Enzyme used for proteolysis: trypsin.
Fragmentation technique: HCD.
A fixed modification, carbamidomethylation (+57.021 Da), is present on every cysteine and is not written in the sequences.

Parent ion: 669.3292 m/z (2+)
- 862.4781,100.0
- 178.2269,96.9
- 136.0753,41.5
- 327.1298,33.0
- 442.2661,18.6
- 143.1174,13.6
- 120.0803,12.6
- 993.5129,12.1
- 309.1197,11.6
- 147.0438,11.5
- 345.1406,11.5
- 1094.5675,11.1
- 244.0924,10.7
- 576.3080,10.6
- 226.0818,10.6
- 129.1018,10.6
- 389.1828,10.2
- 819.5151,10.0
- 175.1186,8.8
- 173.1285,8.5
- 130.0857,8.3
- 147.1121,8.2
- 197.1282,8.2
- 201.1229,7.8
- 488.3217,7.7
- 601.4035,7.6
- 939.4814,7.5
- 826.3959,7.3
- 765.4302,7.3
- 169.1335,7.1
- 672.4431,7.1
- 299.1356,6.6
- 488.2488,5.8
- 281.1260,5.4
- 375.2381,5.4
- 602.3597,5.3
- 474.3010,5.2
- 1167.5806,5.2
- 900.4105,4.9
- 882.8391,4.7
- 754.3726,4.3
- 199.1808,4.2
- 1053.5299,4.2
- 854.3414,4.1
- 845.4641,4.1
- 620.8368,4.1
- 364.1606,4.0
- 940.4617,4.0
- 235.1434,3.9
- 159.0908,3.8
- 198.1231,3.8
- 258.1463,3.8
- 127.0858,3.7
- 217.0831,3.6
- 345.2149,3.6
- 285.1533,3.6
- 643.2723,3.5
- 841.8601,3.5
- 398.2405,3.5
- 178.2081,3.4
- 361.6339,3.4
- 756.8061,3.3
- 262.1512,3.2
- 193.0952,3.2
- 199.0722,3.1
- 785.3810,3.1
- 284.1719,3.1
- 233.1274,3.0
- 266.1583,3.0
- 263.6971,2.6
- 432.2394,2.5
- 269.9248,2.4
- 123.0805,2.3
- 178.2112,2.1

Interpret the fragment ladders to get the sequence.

At charge 2+, a precursor m/z of 669.3292 gives a neutral mass of 1336.644 Da.

y ladder, read from the C-terminal end, beginning with water plus a proton (19.018):
y1 175.1186: +156.1008 = R
y2 262.1512: +87.0326 = S
y3 375.2381: +113.0869 = L/I
y4 474.3010: +99.0629 = V
y5 602.3597: +128.0587 = Q
y6 765.4302: +163.0705 = Y
y7 862.4781: +97.0479 = P
y8 993.5129: +131.0348 = M
y9 1094.5675: +101.0546 = T
Remainder from the last y ion to MH+: 243.08 = a gap, perhaps D + Q, or E + N, or G + W

b ladder (N-terminus first), start = proton (1.007):
b2 244.0924: +243.0851 = a gap, perhaps D + Q, or E + N, or G + W
b3 345.1406: +101.0482 = T

That gives [gap 243.0851]TMPYQVLSR; these steps do not settle the rest. L is written for L/I.

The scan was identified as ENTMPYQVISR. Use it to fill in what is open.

243.0851 Da is EN, whose residues add up to 243.086.
Peptide mass: 1336.645 Da (calculated).

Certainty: 0.99
Fragment annotation: immonium Y at 136.0753 | y1 at 175.1186 | b2-H2O at 226.0818 | b2 at 244.0924 | y2 at 262.1512 | b3-H2O at 327.1298 | b3 at 345.1406 | y3 at 375.2381 | internal PYQ at 389.1828 | y4 at 474.3010 | internal PYQV at 488.2488 | y5 at 602.3597 | y6 at 765.4302 | y7 at 862.4781 | y8 at 993.5129 | y9 at 1094.5675